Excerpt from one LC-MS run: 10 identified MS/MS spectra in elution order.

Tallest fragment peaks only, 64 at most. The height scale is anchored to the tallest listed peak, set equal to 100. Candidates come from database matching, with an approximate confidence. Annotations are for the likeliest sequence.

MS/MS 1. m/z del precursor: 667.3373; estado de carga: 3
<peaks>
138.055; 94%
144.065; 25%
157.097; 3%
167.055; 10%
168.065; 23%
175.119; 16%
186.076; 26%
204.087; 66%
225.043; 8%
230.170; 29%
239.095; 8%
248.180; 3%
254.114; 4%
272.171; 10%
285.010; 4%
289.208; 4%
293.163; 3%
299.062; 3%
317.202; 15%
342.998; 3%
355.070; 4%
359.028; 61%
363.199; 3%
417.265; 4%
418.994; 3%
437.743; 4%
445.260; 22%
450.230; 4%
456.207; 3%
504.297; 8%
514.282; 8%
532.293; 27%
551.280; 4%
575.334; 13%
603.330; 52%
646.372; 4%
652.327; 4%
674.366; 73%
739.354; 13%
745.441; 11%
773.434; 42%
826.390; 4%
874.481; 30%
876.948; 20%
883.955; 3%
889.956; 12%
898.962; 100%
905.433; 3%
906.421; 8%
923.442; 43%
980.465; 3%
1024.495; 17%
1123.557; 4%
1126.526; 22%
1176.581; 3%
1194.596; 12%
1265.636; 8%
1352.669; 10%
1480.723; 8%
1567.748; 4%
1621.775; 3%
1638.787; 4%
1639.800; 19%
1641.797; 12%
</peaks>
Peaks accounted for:
HexNAc fragment	138.055
HexNAc fragment	144.065
HexNAc-2H2O	168.065
y1	175.119
HexNAc-H2O	186.076
HexNAc	204.087
tag ion	230.170
a1	289.208
b1	317.202
y3	363.199
a2	417.265
b2	445.260
y4	450.230
a3	504.297
b3-H2O	514.282
b3	532.293
y5	551.280
a4	575.334
b4	603.330
a5	646.372
y6	652.327
b5	674.366
y7	739.354
a6	745.441
b6	773.434
y8	826.390
b7	874.481
Y0++	898.962
y9-H2O	905.433
y9-NH3	906.421
y9	923.442
y10	1024.495
y11	1123.557
y12-H2O	1176.581
y12	1194.596
y13	1265.636
y14	1352.669
y15	1480.723
Rank 1: [+229.1629]-SQSAAVTPSSTTSSTR with O-linked sugar of composition HexNAc1 (+203.079 Da); the site is not settled, probable, 90%

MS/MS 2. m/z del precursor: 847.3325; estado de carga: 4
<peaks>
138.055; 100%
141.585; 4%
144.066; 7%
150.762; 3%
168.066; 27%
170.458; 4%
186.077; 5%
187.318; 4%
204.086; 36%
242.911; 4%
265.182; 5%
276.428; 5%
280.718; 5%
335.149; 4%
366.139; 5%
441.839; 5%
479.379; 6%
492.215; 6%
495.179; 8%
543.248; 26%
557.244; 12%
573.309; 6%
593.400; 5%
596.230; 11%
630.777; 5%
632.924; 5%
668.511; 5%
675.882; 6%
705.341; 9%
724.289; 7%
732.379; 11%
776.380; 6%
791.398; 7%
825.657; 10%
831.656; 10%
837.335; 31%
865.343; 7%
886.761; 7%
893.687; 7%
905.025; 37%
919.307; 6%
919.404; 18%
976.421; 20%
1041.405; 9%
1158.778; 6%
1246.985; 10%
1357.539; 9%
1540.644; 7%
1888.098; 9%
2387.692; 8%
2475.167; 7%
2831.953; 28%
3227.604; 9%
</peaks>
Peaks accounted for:
HexNAc fragment	138.055
HexNAc fragment	144.066
HexNAc-2H2O	168.066
HexNAc-H2O	186.077
HexNAc	204.086
y2	335.149
HexHexNAc	366.139
y3	495.179
b8++	557.244
b3	573.309
y4	596.230
b9++	630.777
y5	724.289
Y0+++	837.335
Y1+++	905.025
b6	919.404
b7	976.421
Rank 1: [+229.1629]-DVEC[+57.0215]GEGHFC[+57.0215]HDNQTC[+57.0215]C[+57.0215]R plus an N-glycan near 876 Da; its composition is open, probable, 90%

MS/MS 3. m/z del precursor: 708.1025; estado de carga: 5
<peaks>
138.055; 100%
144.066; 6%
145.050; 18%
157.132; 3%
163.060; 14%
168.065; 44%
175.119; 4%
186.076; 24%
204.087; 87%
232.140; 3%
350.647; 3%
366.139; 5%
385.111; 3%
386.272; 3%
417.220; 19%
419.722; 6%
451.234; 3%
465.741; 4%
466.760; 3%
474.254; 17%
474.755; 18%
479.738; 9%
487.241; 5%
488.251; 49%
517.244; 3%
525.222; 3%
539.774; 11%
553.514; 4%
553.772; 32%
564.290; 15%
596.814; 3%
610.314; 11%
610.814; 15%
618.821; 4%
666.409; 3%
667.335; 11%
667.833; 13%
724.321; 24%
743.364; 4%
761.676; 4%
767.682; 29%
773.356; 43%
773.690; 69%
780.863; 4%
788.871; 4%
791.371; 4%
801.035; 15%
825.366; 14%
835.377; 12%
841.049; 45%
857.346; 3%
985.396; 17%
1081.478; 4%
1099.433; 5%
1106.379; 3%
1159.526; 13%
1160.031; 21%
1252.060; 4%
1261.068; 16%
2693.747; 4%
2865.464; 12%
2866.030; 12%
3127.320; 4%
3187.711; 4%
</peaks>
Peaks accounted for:
HexNAc fragment	138.055
HexNAc fragment	144.066
HexNAc-2H2O	168.065
y1	175.119
HexNAc-H2O	186.076
HexNAc	204.087
y2	232.140
HexHexNAc	366.139
b1	386.272
y4	417.220
b5++	419.722
b6-NH3++	479.738
b6++	488.251
b7++	553.772
y5	564.290
b8++	610.314
b8++ M+1	610.814
b9++	667.335
b9++ M+1	667.833
y6	724.321
Y0+++	773.356
Y0+++ M+1	773.690
b11-H2O++	788.871
y7	825.366
Y1+++	841.049
y8	985.396
y9	1099.433
Y0++	1159.526
Y0++ M+1	1160.031
Y1++	1261.068
Rank 1: [+229.1629]-RHEEGHMLN[+1216.4229]C[+57.0215]TC[+57.0215]FGQGR as its M+2 isotope, probable, 90%
Modifications: a TMT 6/10/11-plex tag on the N-terminus, an N-glycan of composition HexNAc2Hex5 on N9, carbamidomethylation on C10 and carbamidomethylation on C12
Chemical formula: C137[13C]4H225N34[15N]O64S3
From protein: Fibronectin (FN1, P02751)

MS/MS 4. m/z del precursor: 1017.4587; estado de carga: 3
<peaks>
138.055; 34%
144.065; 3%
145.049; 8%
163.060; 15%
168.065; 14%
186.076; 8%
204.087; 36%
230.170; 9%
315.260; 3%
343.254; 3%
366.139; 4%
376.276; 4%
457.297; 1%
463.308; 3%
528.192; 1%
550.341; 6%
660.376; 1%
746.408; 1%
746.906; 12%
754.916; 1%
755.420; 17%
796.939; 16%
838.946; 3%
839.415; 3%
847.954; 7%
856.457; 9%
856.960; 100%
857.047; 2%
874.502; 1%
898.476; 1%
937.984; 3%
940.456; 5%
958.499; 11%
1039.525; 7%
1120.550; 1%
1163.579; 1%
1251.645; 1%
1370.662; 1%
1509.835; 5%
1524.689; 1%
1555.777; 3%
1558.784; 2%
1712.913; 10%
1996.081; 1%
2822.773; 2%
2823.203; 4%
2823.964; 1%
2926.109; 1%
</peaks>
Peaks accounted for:
HexNAc fragment	138.055
HexNAc fragment	144.065
HexNAc-2H2O	168.065
HexNAc-H2O	186.076
HexNAc	204.087
tag ion	230.170
a1	315.260
b1	343.254
HexHexNAc	366.139
y1	376.276
b2	457.297
y2	463.308
Hex2HexNAc	528.192
y3	550.341
Y0++	755.420
y5	839.415
Y1++	856.960
y6	940.456
Y2++	958.499
Y3++	1039.525
Y4++	1120.550
Y0	1509.835
Y1	1712.913
Rank 1: [+229.1629]-LN[+1540.5285]ITC[+57.0215]ESSK[+229.1629], probable, 90%
Modifications: a TMT 6/10/11-plex tag on the N-terminus, an N-glycan of composition HexNAc2Hex7 on N2, carbamidomethylation on C5 and a TMT 6/10/11-plex tag on K9
Chemical formula: C116[13C]8H210N16[15N]2O66S
From protein: Anoctamin-6 (ANO6, Q4KMQ2)

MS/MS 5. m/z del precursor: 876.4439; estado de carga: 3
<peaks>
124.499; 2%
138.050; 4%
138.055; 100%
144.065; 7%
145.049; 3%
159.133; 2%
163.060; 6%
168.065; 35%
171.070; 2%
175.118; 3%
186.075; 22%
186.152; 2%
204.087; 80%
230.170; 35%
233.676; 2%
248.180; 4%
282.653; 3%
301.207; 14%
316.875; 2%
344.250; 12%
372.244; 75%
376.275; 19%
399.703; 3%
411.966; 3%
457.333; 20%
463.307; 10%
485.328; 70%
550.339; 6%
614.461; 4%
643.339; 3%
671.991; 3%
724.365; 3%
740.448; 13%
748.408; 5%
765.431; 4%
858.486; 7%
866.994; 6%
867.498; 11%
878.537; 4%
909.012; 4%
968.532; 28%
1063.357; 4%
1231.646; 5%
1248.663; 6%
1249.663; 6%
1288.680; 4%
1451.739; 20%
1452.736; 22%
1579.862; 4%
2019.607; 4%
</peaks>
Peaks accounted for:
HexNAc fragment	138.055
HexNAc fragment	144.065
HexNAc-2H2O	168.065
HexNAc-H2O	186.075
HexNAc	204.087
tag ion	230.170
b1	301.207
a2	344.250
b2	372.244
y1	376.275
a3	457.333
y2	463.307
b3	485.328
y3	550.339
b6	740.448
y5-NH3	748.408
y5	765.431
Y0++	866.994
Y0++ M+1	867.498
Y1++	968.532
y10-NH3	1231.646
y10	1248.663
y10 M+1	1249.663
Rank 1: [+229.1629]-AAIPSALDTN[+892.3172]SSK[+229.1629] as its M+2 isotope, probable, 90%
Modifications: a TMT 6/10/11-plex tag on the N-terminus, an N-glycan of composition HexNAc2Hex3 on N10 and a TMT 6/10/11-plex tag on K13
Chemical formula: C103[13C]8H187N19[15N]2O50
From protein: Galectin-3-binding protein (LGALS3BP, Q08380)

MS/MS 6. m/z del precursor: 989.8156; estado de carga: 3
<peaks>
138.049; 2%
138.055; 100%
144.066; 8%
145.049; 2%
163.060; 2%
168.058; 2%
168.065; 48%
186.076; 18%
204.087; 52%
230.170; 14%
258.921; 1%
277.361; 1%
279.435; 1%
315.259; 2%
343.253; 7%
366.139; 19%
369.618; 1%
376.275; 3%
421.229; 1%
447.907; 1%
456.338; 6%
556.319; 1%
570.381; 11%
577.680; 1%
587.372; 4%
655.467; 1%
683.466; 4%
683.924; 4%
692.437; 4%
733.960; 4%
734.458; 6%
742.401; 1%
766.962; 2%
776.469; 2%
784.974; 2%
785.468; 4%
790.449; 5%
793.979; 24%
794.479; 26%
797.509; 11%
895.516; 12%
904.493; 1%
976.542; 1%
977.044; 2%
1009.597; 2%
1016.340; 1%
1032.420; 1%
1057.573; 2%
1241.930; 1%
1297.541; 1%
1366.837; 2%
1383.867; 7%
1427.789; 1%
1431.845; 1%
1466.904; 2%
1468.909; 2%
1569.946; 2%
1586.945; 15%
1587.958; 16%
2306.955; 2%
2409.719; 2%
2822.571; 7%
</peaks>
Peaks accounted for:
HexNAc fragment	138.055
HexNAc fragment	144.066
HexNAc-2H2O	168.065
HexNAc-H2O	186.076
HexNAc	204.087
tag ion	230.170
a1	315.259
b1	343.253
HexHexNAc	366.139
y1	376.275
b2	456.338
b3	570.381
y3	587.372
a4	655.467
b4	683.466
Y0++	692.437
Y1++	793.979
Y1++ M+1	794.479
b5	797.509
Y2++	895.516
Y3++	976.542
Y3++ M+1	977.044
Y4++	1057.573
Y0	1383.867
Y1	1586.945
Y1 M+1	1587.958
Rank 1: [+229.1629]-LLNINPN[+1581.5551]K[+229.1629] as its M+2 isotope, probable, 90%
Modifications: a TMT 6/10/11-plex tag on the N-terminus, an N-glycan of composition HexNAc3Hex6 on N7 and a TMT 6/10/11-plex tag on K8
Chemical formula: C117[13C]8H211N17[15N]2O61
From protein: Lysosome-associated membrane glycoprotein 1 (LAMP1, P11279)

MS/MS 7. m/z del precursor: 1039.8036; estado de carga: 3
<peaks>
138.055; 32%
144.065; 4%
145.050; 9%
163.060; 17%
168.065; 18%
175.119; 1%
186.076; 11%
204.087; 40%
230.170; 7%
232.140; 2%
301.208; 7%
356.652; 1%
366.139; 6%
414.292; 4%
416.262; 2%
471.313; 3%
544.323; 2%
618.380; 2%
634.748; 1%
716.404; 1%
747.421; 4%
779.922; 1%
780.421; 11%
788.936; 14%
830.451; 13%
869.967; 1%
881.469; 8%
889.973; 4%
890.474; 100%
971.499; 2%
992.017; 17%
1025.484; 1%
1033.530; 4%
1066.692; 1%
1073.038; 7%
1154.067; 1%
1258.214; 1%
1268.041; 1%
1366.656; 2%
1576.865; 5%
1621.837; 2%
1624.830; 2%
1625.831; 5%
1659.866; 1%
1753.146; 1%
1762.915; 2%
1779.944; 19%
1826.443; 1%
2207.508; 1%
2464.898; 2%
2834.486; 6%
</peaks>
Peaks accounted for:
HexNAc fragment	138.055
HexNAc fragment	144.065
HexNAc-2H2O	168.065
y1	175.119
HexNAc-H2O	186.076
HexNAc	204.087
tag ion	230.170
y2	232.140
b1	301.208
HexHexNAc	366.139
b2	414.292
y4	416.262
b3	471.313
y5	544.323
b4	618.380
y7	716.404
b5	747.421
Y0++	788.936
y8	830.451
Y1++	890.474
Y2++	992.017
Y3++	1073.038
Y4++	1154.067
Y0	1576.865
Y1	1779.944
Rank 1: [+229.1629]-ALGFEN[+1540.5285]ATQALGR, probable, 90%
Modifications: a TMT 6/10/11-plex tag on the N-terminus and an N-glycan of composition HexNAc2Hex7 on N6
Chemical formula: C124[13C]4H210N21[15N]O66
From protein: Galectin-3-binding protein (LGALS3BP, Q08380)

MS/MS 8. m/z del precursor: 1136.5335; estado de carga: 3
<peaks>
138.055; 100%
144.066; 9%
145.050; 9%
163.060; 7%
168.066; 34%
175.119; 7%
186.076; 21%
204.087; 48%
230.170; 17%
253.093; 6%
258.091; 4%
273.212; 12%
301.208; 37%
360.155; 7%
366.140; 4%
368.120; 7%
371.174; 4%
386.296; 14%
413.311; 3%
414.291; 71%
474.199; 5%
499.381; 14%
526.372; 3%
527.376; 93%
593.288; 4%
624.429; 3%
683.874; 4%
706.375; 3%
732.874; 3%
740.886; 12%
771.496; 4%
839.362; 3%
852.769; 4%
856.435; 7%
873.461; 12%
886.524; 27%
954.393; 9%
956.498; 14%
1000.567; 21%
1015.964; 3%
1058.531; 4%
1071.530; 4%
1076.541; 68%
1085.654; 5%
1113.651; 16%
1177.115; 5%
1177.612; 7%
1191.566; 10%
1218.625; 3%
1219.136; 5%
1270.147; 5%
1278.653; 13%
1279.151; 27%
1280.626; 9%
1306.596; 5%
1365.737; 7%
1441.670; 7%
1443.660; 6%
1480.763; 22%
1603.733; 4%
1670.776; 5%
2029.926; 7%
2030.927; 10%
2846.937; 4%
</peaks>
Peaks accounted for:
HexNAc fragment	138.055
HexNAc fragment	144.066
HexNAc-2H2O	168.066
y1	175.119
HexNAc-H2O	186.076
HexNAc	204.087
tag ion	230.170
int HD	253.093
int PC[+57.0215]	258.091
a1	273.212
b1	301.208
int PFD	360.155
HexHexNAc	366.140
int HDD	368.120
int PC[+57.0215]L	371.174
a2	386.296
b2	414.291
int PFDN	474.199
a3	499.381
b3	527.376
b4	624.429
b11++	740.886
b5	771.496
Y1+++	852.769
y7-NH3	856.435
y7	873.461
b6	886.524
b7	1000.567
a8	1085.654
b8	1113.651
Y0++	1177.115
Y0++ M+1	1177.612
Y1++	1278.653
Y1++ M+1	1279.151
b10	1365.737
b11	1480.763
Rank 1: [+229.1629]-ALLPFDNLHDDPC[+57.0215]LLTN[+1054.3700]R, probable, 90%
Modifications: a TMT 6/10/11-plex tag on the N-terminus, carbamidomethylation on C13 and an N-glycan of composition HexNAc2Hex4 on N17
Chemical formula: C141[13C]4H232N29[15N]O61S

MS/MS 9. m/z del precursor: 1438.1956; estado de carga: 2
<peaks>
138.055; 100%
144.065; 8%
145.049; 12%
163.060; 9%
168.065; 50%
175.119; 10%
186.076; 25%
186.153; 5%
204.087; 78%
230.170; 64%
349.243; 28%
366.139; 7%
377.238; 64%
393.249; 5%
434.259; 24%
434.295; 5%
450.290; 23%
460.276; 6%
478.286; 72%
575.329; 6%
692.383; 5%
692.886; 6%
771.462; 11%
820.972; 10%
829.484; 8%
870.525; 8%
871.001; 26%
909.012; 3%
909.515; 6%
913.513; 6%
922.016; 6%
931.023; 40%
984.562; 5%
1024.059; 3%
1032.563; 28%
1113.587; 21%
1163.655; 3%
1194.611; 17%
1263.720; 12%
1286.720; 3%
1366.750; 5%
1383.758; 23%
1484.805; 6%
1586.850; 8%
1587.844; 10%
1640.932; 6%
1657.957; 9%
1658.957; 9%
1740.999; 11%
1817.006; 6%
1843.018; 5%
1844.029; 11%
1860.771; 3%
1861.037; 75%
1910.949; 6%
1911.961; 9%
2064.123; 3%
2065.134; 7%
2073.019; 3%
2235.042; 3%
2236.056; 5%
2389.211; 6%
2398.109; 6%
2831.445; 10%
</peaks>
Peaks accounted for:
HexNAc fragment	138.055
HexNAc fragment	144.065
HexNAc-2H2O	168.065
y1	175.119
HexNAc-H2O	186.076
HexNAc	204.087
tag ion	230.170
a1	349.243
HexHexNAc	366.139
b1	377.238
int PPVV	393.249
a2	450.290
b2-H2O	460.276
b2	478.286
b3	575.329
b5	771.462
Y0++	829.484
b6	870.525
Y1++	931.023
b7	984.562
Y2++	1032.563
Y3++	1113.587
y10-NH3	1163.655
Y4++	1194.611
y11-H2O	1263.720
Y0	1657.957
Y0 M+1	1658.957
Y1	1861.037
Y2	2064.123
Y2 M+1	2065.134
Rank 1: [+229.1629]-FTPPVVN[+1216.4229]VTWLR as its M+1 isotope, probable, 90%
Modifications: a TMT 6/10/11-plex tag on the N-terminus and an N-glycan of composition HexNAc2Hex5 on N7
Chemical formula: C123[13C]4H201N20[15N]O53
From protein: HLA class II histocompatibility antigen, DR alpha chain (HLA-DRA, P01903)

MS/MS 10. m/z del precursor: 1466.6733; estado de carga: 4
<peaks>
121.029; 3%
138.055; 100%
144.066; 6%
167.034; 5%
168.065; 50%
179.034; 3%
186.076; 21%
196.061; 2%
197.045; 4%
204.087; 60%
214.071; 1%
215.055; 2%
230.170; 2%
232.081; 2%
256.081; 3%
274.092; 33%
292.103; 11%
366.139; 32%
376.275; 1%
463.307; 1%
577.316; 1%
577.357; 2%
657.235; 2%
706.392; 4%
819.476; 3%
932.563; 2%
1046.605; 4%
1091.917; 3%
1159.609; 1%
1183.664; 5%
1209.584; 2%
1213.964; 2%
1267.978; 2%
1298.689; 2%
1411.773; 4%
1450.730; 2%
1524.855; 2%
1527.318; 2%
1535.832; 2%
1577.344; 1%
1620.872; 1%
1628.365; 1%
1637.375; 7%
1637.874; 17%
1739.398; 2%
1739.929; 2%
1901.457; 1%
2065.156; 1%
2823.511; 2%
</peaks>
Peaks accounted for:
HexNAc fragment	138.055
HexNAc fragment	144.066
HexNAc-2H2O	168.065
HexNAc-H2O	186.076
HexNAc	204.087
tag ion	230.170
HexHexNAc	366.139
y1	376.275
y2	463.307
b3	577.316
y4	706.392
y5	819.476
y6	932.563
y7	1046.605
Y1+++	1091.917
Y2+++	1159.609
y8	1183.664
y9	1298.689
y10	1411.773
y11	1524.855
Y0++	1535.832
Y1++	1637.375
Y1++ M+1	1637.874
y15	2065.156
Rank 1: [+229.1629]-AFENVTDLQWLILDHNLLENSK[+229.1629] plus an N-glycan near 2791 Da; its composition is open, taking the precursor as the M+2 isotope peak, probable, 90%

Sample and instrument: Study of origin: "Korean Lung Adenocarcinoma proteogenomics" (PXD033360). Organism of origin: Homo sapiens. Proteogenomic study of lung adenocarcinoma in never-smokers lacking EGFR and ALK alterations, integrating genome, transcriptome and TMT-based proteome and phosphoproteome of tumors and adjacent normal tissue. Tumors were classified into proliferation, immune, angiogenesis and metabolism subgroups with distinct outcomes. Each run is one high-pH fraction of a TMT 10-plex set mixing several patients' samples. The proteins underwent trypsin digestion. Recorded with HCD fragmentation (instrument: Q Exactive).